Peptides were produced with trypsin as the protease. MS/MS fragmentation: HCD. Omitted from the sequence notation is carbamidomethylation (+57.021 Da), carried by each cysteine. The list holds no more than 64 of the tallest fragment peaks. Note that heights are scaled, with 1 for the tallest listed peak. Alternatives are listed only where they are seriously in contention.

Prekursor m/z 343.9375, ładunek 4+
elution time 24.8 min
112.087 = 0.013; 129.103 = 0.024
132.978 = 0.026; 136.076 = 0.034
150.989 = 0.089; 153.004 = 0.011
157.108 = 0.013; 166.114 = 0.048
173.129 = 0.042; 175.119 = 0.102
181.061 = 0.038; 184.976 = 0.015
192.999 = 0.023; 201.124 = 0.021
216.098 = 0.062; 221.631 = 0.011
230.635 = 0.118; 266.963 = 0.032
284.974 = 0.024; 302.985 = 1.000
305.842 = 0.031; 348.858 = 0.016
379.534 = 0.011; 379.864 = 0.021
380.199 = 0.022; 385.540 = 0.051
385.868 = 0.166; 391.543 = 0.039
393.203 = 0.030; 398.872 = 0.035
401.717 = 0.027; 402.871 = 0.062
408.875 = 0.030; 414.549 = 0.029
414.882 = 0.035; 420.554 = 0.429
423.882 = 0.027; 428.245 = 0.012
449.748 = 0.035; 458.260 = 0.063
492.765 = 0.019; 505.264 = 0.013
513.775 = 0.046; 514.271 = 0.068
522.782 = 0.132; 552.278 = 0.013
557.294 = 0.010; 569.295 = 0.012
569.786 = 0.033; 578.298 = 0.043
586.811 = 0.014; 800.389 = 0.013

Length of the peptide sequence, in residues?
11 residues in total.

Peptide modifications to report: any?
Negative.

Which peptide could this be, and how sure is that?
LSQELGREERR
Estimated confidence: confident, 99%
Other candidates: n/a

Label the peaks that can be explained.
112.087: imm R-NH3, 157.108: y1-H2O, 166.114: y2 2+, 173.129: a2, 175.119: y1, 201.124: b2, 221.631: y3-H2O 2+, 230.635: y3 2+, 305.842: y7 3+, 348.858: y8 3+, 391.543: y9 3+, 393.203: y6-NH3 2+, 401.717: y6 2+, 420.554: y10 3+, 449.748: y7-NH3 2+, 458.260: y7 2+, 513.775: y8-H2O 2+, 514.271: y8-NH3 2+, 522.782: y8 2+, 578.298: y9-NH3 2+, 586.811: y9 2+

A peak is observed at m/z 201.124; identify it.
Peak m/z 201.124 -> b2: the first 2 residues (LS), charge 1+.

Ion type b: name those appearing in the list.
b2.

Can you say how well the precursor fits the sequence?
Expected m/z 343.9377; deviation -0.7 ppm.